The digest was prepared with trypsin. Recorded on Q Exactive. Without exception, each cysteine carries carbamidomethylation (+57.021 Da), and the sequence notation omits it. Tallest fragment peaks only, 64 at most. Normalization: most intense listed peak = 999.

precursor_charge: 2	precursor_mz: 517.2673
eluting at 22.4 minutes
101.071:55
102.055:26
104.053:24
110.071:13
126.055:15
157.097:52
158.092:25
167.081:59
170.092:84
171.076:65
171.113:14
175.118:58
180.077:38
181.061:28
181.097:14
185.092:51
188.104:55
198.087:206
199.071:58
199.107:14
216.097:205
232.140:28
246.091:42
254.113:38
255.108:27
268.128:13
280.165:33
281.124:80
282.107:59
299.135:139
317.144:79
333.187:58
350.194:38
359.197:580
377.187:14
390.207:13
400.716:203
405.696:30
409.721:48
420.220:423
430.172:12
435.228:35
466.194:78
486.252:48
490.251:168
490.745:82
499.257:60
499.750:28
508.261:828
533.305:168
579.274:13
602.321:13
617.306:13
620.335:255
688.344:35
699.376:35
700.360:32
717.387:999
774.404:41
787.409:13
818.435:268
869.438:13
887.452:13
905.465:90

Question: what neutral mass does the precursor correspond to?
In daltons, 1032.520, from (m/z − 1.00728) × 2.

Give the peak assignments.
175.118: y1
232.140: y2
333.187: y3
420.220: y4
533.305: y5
620.335: y6
717.387: y7
359.197: y7 2+
818.435: y8
409.721: y8 2+
905.465: y9
216.097: b2
317.144: b3
158.092: y1-NH3
602.321: y6-H2O
699.376: y7-H2O
700.360: y7-NH3
350.194: y7-H2O 2+
400.716: y8-H2O 2+
887.452: y9-H2O
198.087: b2-H2O
199.071: b2-NH3
299.135: b3-H2O
101.071: a1
188.104: a2
508.261: prec-H2O 2+
157.097: int. PS-CO
167.081: int. PS-H2O
171.113: int. TP-CO
181.097: int. TP-H2O
185.092: int. PS
199.107: int. TP
486.252: int. PSIST

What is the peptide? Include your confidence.
QSTPSISTGR
How sure: 99%
Not ruled out: none close

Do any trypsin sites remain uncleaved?
It has none.

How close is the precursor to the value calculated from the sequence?
Calculated m/z: 517.2673; error: +0.1 ppm.

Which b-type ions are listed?
b2 and b3.